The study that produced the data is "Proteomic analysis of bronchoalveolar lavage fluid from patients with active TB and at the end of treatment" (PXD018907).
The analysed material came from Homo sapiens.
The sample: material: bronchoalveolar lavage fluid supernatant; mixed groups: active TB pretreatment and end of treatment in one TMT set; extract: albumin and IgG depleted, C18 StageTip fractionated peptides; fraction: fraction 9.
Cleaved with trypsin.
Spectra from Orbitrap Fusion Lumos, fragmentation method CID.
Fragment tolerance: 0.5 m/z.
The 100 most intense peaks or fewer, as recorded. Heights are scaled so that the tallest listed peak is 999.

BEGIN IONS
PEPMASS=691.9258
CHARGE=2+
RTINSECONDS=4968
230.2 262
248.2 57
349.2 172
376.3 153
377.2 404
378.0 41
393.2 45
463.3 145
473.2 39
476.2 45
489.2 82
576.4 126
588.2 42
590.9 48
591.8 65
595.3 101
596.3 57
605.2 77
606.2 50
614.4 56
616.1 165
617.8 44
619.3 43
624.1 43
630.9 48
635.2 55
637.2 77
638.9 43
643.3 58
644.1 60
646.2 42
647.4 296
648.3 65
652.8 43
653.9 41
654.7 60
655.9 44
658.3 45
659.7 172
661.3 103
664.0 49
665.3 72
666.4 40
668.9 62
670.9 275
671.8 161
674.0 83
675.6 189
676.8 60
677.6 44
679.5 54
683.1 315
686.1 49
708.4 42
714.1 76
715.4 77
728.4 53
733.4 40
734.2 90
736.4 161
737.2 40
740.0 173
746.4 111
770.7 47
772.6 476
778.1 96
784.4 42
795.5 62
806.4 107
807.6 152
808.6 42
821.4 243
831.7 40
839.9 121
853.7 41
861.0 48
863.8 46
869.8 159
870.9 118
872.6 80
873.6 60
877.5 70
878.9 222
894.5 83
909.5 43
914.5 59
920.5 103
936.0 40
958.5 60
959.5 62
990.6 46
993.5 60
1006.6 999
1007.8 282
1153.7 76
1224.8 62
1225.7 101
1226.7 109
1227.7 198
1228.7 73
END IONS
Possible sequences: {"[TMT6plex]-FPYVALSK[TMT6plex]": "very strong, 99%"}
PTMs: a TMT 6/10/11-plex tag on the N-terminus and a TMT 6/10/11-plex tag on K8 | Formula: C62[13C]8H109N11[15N]2O15 | Theoretical neutral mass: 1381.8375 Da | Intensity explained: 35% | Cleavages seen: 6 of 7 | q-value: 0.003 | Residues the ladder does not order: P2-Y3
Marked peaks:
376.3,y1
463.3,y2
576.4,y3
647.4,y4
746.4,y5
1006.6,y7
377.2,b1
736.4,b4
807.6,b5
920.5,b6
728.4,y5-H2O
619.3,b3-H2O
349.2,a1
708.4,a4
683.1,precursor-H2O^2
378.0,b1 iso1
648.3,y4 iso1
737.2,b4 iso1
808.6,b5 iso1
1007.8,y7 iso1